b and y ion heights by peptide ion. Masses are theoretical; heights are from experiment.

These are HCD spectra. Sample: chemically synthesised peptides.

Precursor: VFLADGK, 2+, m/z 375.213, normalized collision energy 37
147.113 = 58 y1+
204.134 = 99 y2+
247.144 = 13 b2+
319.161 = 100 y3+
390.198 = 53 y4+
503.282 = 23 y5+
650.351 = 6 y6+

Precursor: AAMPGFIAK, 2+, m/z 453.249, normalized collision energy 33
143.081 = 19 b2+
147.113 = 28 y1+
218.150 = 12 y2+
316.692 = 30 y6++
331.234 = 14 y3+
382.212 = 1 y7++
478.302 = 7 y4+
535.324 = 19 y5+
632.377 = 100 y6+
763.417 = 12 y7+
834.454 = 3 y8+

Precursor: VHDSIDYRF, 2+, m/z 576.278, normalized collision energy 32
166.086 = 2 y1+
237.135 = 67 b2+
322.187 = 2 y2+
334.156 = 2 b6++
352.162 = 16 b3+
439.194 = 4 b4+
485.251 = 85 y3+
493.738 = 2 b8++
526.743 = 96 y8++
552.278 = 2 b5+
600.278 = 9 y4+
667.305 = 10 b6+
713.362 = 6 y5+
800.394 = 39 y6+
830.368 = 1 b7+
915.421 = 100 y7+
1052.480 = 4 y8+

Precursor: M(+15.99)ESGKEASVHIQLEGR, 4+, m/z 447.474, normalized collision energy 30
175.119 = 21 y1+
232.140 = 67 y2+
277.085 = 6 b2+
358.208 = 13 y6++
361.183 = 57 y3+
364.117 = 4 b3+
426.738 = 57 y7++
456.253 = 4 y12+++
468.211 = 13 b9++
474.267 = 92 y4+
475.260 = 31 y13+++
476.272 = 18 y8++
504.271 = 42 y14+++
519.788 = 48 y9++
547.285 = 20 y15+++
555.307 = 71 y10++
602.326 = 100 y5+
619.828 = 39 y11++
715.410 = 57 y6+
852.469 = 20 y7+
935.414 = 12 b9+

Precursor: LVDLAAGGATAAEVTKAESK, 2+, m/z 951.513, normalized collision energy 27
213.160 = 8 b2+
234.145 = 30 y2+
328.187 = 52 b3+
363.187 = 9 y3+
434.225 = 41 y4+
441.271 = 21 b4+
512.308 = 36 b5+
562.320 = 8 y5+
583.345 = 26 b6+
640.366 = 10 b7+
660.344 = 6 y14++
663.367 = 20 y6+
695.862 = 20 y15++
697.388 = 8 b8+
731.381 = 17 y16++
762.436 = 10 y7+
768.425 = 14 b9+
845.436 = 46 y18++
869.473 = 9 b10+
891.478 = 15 y8+
940.510 = 5 b11+
962.515 = 23 y9+
1033.552 = 21 y10+
1134.600 = 43 y11+
1140.589 = 6 b13+
1205.637 = 16 y12+
1239.658 = 7 b14+
1262.659 = 32 y13+
1319.680 = 100 y14+
1390.717 = 68 y15+
1461.754 = 37 y16+
1539.838 = 4 b17+
1668.880 = 12 b18+
1689.865 = 6 y18+

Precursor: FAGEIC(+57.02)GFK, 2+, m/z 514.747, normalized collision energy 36
147.113 = 12 y1+
219.113 = 35 b2+
276.134 = 7 b3+
294.181 = 14 y2+
351.203 = 36 y3+
377.184 = 2 y6++
405.177 = 1 b4+
511.233 = 62 y4+
624.317 = 39 y5+
753.360 = 9 y6+
810.381 = 100 y7+
881.419 = 56 y8+

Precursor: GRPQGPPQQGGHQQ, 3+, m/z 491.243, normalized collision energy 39
147.076 = 2 y1+
156.095 = 1 b3++
214.130 = 12 b2+
220.124 = 1 b4++
248.635 = 11 b5++
275.135 = 5 y2+
297.161 = 18 b6++
311.183 = 3 b3+
345.688 = 11 b7++
409.717 = 2 b8++
412.194 = 9 y3+
439.241 = 12 b4+
469.215 = 3 y4+
488.733 = 1 y9++
496.263 = 100 b5+
526.237 = 17 y5+
593.315 = 11 b6+
654.295 = 4 y6+
690.368 = 1 b7+
782.354 = 1 y7+
818.427 = 5 b8+
879.407 = 7 y8+
1033.481 = 1 y10+
1060.528 = 1 b11+

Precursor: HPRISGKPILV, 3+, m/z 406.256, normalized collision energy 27
118.086 = 26 y1+
196.114 = 4 b3++
231.170 = 49 y2+
235.119 = 5 b2+
388.730 = 35 b7++
437.256 = 39 b8++
441.307 = 4 y4+
493.798 = 73 b9++
540.350 = 100 y10++
550.340 = 21 b10++
648.358 = 4 b6+
776.453 = 34 b7+

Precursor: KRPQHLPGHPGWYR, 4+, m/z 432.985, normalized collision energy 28
175.119 = 6 y1+
255.661 = 1 b4++
285.203 = 2 b2+
323.828 = 2 y8+++
324.190 = 18 b5++
338.182 = 3 y2+
339.672 = 100 y5++
351.202 = 5 b9+++
361.523 = 1 y9+++
380.732 = 28 b6++
402.560 = 2 b11+++
407.209 = 4 y10+++
408.201 = 10 y6++
436.712 = 3 y7++
457.770 = 7 b8++
482.246 = 2 y12+++
485.238 = 74 y8++
510.315 = 2 b4+
524.262 = 8 y3+
526.299 = 30 b9++
534.280 = 6 y13+++
541.780 = 12 y9++
581.283 = 25 y4+
610.310 = 1 y10++
647.374 = 5 b5+
678.336 = 34 y5+
760.458 = 6 b6+
872.416 = 2 y7+
914.532 = 2 b8+
969.469 = 2 y8+

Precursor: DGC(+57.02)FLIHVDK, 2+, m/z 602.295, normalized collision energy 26
147.113 = 20 y1+
173.056 = 9 b2+
262.140 = 37 y2+
333.086 = 59 b3+
361.208 = 32 y3+
436.255 = 6 y7++
480.155 = 22 b4+
498.267 = 82 y4+
516.271 = 56 y8++
544.781 = 54 y9++
593.239 = 23 b5+
611.351 = 87 y5+
706.323 = 10 b6+
724.435 = 69 y6+
843.382 = 24 b7+
871.504 = 100 y7+
942.450 = 18 b8+
1031.534 = 8 y8+
1057.477 = 21 b9+

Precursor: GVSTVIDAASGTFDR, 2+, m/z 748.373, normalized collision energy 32
157.097 = 16 b2+
175.119 = 18 y1+
244.129 = 5 b3+
290.146 = 2 y2+
345.177 = 8 b4+
437.214 = 3 y3+
444.245 = 7 b5+
538.262 = 3 y4+
557.329 = 1 b6+
595.283 = 14 y5+
672.356 = 1 b7+
682.315 = 27 y6+
743.393 = 1 b8+
753.353 = 26 y7+
824.390 = 43 y8+
939.417 = 67 y9+
1052.501 = 100 y10+
1151.569 = 17 y11+
1252.617 = 5 y12+
1321.627 = 1 b14+
1339.649 = 6 y13+

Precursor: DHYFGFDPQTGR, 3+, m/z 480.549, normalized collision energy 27
175.119 = 3 y1+
232.140 = 6 y2+
253.093 = 26 b2+
279.653 = 100 y5++
333.188 = 33 y3+
337.167 = 4 y6++
384.161 = 1 b6++
416.156 = 34 b3+
441.674 = 1 b7++
461.247 = 26 y4+
490.201 = 1 b8++
558.299 = 81 y5+
563.225 = 13 b4+
620.246 = 39 b5+
673.326 = 6 y6+
767.315 = 22 b6+
882.342 = 29 b7+